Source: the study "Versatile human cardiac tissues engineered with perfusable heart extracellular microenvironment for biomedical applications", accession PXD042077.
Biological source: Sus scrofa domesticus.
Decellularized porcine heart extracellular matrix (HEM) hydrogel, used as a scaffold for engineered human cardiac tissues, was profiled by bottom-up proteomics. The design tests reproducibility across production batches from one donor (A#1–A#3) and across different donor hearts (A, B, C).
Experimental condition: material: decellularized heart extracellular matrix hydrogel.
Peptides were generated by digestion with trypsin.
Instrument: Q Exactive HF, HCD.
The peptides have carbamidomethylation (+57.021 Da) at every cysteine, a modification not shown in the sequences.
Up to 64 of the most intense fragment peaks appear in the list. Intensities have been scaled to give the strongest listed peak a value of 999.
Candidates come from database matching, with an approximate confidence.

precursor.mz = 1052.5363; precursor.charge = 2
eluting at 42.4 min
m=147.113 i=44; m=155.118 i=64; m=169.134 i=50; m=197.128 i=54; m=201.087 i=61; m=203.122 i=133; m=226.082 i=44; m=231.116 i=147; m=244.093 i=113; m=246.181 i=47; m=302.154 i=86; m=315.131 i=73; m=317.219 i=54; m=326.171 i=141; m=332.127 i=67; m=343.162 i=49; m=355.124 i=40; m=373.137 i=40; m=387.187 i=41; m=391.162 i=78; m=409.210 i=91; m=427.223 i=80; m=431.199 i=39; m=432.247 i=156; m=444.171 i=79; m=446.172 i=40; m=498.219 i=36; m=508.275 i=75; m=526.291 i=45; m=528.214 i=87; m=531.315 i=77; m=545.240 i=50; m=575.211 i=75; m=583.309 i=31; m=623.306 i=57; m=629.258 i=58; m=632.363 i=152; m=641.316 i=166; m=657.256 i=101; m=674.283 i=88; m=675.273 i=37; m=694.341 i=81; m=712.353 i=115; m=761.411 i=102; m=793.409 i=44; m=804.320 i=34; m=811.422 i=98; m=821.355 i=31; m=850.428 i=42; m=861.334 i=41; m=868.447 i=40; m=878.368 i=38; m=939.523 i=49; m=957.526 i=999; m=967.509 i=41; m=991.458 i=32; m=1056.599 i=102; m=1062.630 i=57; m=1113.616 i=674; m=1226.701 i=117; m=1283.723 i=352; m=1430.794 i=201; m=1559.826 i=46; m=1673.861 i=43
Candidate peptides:
* VMAENEFGIGVPVETVDAVK, 0.99
Modifications: none
Elemental formula: C93H150N22O31S
Precursor mass error: +1.1 ppm
Explained intensity: 80%
Neutral mass: 2103.058 Da
Order not fixed by the main ion series: V1-M2, P12-V13
Peak assignments:
* 147.113 = y1
* 169.134 = int VP-28
* 197.128 = int VP
* 201.087 = int AE
* 203.122 = a2
* 226.082 = int EN-18
* 231.116 = b2
* 244.093 = int EN
* 246.181 = y2
* 302.154 = b3
* 315.131 = int AEN
* 317.219 = y3
* 326.171 = int PVE
* 332.127 = int MAE
* 355.124 = int ENE-18
* 373.137 = int ENE
* 387.187 = int TVDA
* 391.162 = int NEF
* 431.199 = b4
* 432.247 = y4
* 444.171 = int AENE
* 446.172 = int MAEN
* 526.291 = int PVETV
* 528.214 = b5-17
* 531.315 = y5
* 545.240 = b5
* 632.363 = y6
* 641.316 = int PVETVD
* 657.256 = b6-17
* 674.283 = b6
* 761.411 = y7
* 804.320 = b7-17
* 821.355 = b7
* 878.368 = b8
* 939.523 = y9-18
* 957.526 = y9
* 991.458 = b9
* 1056.599 = y10
* 1113.616 = y11
* 1226.701 = y12
* 1283.723 = y13
* 1430.794 = y14
* 1559.826 = y15